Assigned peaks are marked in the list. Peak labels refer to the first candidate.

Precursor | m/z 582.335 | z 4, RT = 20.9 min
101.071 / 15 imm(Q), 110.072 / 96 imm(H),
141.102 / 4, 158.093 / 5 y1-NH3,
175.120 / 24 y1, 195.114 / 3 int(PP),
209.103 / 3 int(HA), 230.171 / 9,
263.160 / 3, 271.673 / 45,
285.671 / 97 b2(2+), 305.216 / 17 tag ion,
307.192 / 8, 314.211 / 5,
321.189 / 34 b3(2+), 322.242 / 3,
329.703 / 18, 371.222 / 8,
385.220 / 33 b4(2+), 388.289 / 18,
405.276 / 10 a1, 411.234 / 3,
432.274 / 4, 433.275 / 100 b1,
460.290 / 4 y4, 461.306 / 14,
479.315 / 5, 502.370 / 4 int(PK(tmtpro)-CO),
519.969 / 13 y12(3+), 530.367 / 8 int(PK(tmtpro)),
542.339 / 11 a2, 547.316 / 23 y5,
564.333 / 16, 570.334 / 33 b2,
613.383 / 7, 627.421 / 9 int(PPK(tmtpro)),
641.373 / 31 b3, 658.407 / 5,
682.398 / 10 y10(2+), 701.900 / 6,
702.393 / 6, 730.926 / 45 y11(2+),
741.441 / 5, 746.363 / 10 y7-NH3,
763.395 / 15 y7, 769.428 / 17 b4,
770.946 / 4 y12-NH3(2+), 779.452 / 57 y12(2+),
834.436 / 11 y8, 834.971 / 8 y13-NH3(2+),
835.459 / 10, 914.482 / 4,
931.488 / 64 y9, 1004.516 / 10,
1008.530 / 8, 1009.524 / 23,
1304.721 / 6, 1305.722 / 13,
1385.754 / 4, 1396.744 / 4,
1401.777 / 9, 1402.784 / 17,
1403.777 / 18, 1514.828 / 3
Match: (tmtpro)-QHAQPPK(tmtpro)PASESSVVR 0.99
Monoisotopic mass: 2325.3050 Da
Explained intensity: 72%
Bond coverage: 12 of 15
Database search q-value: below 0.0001
Species: Mus musculus
Stretches of unproven order: S10-E11, S13-V15

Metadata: The origin of the sample is Mus musculus. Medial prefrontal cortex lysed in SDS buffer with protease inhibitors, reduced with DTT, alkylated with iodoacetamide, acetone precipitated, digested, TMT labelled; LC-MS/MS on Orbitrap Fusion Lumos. Peptides were generated by digestion with trypsin. Acquired on Orbitrap Fusion Lumos.